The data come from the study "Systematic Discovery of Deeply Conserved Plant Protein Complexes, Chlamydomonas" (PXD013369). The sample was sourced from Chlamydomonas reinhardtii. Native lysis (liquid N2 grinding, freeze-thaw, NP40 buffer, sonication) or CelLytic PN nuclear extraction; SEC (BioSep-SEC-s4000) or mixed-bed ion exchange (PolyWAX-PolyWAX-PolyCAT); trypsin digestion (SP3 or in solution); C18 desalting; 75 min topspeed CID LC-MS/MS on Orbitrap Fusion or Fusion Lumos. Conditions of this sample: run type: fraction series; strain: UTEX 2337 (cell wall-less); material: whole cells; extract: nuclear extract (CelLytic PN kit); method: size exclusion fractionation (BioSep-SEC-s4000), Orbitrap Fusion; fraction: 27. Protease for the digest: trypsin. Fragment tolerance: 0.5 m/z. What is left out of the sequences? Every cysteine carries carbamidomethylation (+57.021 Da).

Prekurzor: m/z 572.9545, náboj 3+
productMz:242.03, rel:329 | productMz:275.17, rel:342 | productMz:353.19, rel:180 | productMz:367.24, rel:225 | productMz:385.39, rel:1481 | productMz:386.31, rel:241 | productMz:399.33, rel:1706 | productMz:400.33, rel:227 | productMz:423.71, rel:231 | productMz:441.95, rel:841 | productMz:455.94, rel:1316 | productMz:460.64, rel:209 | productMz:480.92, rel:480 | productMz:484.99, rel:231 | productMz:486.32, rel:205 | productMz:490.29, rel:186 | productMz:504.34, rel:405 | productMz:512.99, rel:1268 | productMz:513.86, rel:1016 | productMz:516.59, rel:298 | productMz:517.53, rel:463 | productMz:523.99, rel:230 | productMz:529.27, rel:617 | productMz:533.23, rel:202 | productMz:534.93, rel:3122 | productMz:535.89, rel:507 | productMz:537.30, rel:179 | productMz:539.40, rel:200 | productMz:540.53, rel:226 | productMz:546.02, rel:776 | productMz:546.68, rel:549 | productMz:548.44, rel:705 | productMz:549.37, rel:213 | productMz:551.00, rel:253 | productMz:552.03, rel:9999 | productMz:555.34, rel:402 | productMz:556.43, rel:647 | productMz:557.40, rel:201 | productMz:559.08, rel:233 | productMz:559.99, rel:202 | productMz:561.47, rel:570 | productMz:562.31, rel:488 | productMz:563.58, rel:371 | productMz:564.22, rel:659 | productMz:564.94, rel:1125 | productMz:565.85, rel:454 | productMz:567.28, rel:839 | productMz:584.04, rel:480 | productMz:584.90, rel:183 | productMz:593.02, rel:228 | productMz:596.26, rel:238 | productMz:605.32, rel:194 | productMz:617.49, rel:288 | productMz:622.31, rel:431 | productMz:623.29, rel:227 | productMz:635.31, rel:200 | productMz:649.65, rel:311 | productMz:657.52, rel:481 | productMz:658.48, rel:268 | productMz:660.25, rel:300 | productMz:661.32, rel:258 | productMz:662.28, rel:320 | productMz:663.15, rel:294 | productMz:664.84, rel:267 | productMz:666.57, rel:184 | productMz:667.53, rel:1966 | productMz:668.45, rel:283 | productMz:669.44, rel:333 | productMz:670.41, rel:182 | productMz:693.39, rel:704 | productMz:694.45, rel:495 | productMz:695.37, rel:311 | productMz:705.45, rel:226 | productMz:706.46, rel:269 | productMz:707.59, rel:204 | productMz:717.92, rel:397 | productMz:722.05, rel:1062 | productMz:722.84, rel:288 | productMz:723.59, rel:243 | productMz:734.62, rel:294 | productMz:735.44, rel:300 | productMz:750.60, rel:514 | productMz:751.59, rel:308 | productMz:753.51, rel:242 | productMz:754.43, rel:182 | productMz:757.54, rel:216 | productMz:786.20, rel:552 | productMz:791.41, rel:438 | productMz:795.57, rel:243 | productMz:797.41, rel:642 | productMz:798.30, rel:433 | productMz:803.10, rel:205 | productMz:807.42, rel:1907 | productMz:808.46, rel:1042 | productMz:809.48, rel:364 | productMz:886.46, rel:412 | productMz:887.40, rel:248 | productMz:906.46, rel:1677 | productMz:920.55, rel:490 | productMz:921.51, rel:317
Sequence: DRIM[+15.9949]QHLNAAFEGAK
Confidence: 99%
Chemical formula: C73H117N23O23S
Monoisotopic mass: 1715.8413 Da
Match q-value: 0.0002
Protein: 2-oxoglutarate dehydrogenase, mitochondrial (CHLRE_12g537200v5, A0A2K3D581)
Position in protein: 557-571
Ions assigned:
275.17,y3
385.39,b3
399.33,b6++
455.94,b7++
512.99,b8++
534.93,y14+++
567.28,precursor-H2O+++
622.31,y6
623.29,y6 iso1
660.25,b5
693.39,y7
722.05,b12++
797.41,b6
807.42,y8
808.46,y8 iso1
920.55,y9
921.51,y9 iso1